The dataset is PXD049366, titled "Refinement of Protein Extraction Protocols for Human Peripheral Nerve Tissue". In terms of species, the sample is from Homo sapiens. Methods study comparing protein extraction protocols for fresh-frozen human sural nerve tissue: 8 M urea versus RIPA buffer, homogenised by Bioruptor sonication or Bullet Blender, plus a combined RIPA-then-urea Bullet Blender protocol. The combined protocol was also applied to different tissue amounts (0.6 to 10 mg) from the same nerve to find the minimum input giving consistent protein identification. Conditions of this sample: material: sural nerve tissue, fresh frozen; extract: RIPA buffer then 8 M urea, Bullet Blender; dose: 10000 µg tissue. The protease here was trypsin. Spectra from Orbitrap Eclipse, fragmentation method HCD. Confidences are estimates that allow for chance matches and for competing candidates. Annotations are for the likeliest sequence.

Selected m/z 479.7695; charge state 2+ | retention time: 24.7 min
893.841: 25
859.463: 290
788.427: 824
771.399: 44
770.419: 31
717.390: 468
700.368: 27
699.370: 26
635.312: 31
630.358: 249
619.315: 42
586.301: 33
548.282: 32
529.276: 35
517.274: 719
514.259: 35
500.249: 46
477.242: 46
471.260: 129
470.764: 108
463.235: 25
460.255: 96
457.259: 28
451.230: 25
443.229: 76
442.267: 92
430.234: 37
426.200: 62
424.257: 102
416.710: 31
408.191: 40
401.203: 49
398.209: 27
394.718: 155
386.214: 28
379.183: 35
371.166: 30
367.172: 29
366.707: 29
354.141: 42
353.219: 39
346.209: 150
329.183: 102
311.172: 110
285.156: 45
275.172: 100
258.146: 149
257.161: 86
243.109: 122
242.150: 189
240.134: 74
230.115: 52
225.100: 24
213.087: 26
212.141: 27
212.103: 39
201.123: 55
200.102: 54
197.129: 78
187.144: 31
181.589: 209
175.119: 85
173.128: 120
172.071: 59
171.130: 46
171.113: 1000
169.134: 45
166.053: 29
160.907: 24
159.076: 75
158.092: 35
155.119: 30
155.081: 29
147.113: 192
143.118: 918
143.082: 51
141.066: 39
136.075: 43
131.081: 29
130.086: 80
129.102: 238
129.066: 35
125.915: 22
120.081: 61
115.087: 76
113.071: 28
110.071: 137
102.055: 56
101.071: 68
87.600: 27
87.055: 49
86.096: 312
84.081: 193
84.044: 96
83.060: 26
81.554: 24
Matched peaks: 147.113 = y1 +K, 275.172 = y2 +Q, 346.209 = y3 +A, 460.255 = y4 +N, 517.274 = y5 +G, 630.358 = y6 +I, 717.390 = y7 +S, 788.427 = y8 +A, 394.718 = y8 2+, 859.463 = y9 +A, 430.234 = y9 2+, 171.113 = b2 +VA, 242.150 = b3 +A, 329.183 = b4 +S, 442.267 = b5 +I, 129.102 = y1-H2O, 130.086 = y1-NH3, 257.161 = y2-H2O, 258.146 = y2-NH3, 443.229 = y4-NH3, 500.249 = y5-NH3, 700.368 = y7-NH3, 770.419 = y8-H2O, 771.399 = y8-NH3, 311.172 = b4-H2O, 424.257 = b5-H2O, 143.118 = a2, 470.764 = precursor-H2O 2+, 471.260 = precursor-NH3 2+, 115.087 = internal AA-CO, 131.081 = internal AS-CO, 141.066 = internal AS-H2O, 143.082 = internal AA, 159.076 = internal AS, 172.071 = internal GN, 173.128 = internal SI-CO, 200.102 = internal AQ, 201.123 = internal SI, 212.103 = internal AAS-H2O, 230.115 = internal AAS, 243.109 = internal GNA, 285.156 = internal IGN, 371.166 = internal GNAQ, 84.044 = Imm-Q-NH3, 84.081 = Imm-K-NH3, 86.096 = Imm-L/I, 87.055 = Imm-N, 101.071 = Imm-Q
Best hit: VAASIGNAQK
Match probability: 99%
Modified residues: none
Theoretical neutral mass: 957.5243 Da
Mass error: +0.1 ppm
Matched intensity: 80%
Bonds covered: 9 of 9
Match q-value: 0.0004
Protein match: PDZ and LIM domain protein 1 (PDLIM1, O00151)